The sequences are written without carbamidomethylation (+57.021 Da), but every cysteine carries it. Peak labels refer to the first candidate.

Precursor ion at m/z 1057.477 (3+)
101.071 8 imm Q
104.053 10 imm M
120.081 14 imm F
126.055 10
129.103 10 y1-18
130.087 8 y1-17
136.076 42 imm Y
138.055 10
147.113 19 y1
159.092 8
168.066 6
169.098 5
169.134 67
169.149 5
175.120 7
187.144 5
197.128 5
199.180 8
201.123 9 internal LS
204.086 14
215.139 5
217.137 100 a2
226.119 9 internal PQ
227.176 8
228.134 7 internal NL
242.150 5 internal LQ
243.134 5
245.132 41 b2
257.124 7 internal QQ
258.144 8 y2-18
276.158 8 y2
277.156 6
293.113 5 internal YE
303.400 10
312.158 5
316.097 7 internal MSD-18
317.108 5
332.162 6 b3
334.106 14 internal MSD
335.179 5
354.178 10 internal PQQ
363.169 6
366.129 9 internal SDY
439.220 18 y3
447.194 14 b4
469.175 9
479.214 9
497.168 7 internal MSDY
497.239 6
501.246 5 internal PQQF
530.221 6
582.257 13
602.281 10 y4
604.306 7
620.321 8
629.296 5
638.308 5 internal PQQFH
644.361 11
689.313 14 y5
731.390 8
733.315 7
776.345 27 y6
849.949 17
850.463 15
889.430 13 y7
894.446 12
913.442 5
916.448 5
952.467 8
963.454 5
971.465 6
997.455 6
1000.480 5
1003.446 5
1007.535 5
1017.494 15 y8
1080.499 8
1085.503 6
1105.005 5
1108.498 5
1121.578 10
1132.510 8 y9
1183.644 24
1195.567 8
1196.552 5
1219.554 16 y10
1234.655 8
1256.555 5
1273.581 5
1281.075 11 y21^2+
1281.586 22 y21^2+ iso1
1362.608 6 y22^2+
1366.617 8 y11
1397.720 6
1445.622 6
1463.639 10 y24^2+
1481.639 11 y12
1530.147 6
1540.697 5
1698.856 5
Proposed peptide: IMSDYPQQFHSNLQDFSDQLSSYYEK
Assignment confidence: very high
Chemical formula: C141H200N34O48S
Monoisotopic mass: 3169.3975 Da
Explained intensity: 53%
Source protein: Apolipoprotein B-100 (Apob, E9Q414)
Protein's organism: Mus musculus
Measured neutral mass: 3169.409 Da
Order taken from the database: I1-M2, P6-Q14

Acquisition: Organisms in this study: Homo sapiens and Mus musculus. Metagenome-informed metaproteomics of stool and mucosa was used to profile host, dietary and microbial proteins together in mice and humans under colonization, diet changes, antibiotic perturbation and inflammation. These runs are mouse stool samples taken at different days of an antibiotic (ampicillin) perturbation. The digesting enzyme was trypsin. Frag. method: HCD.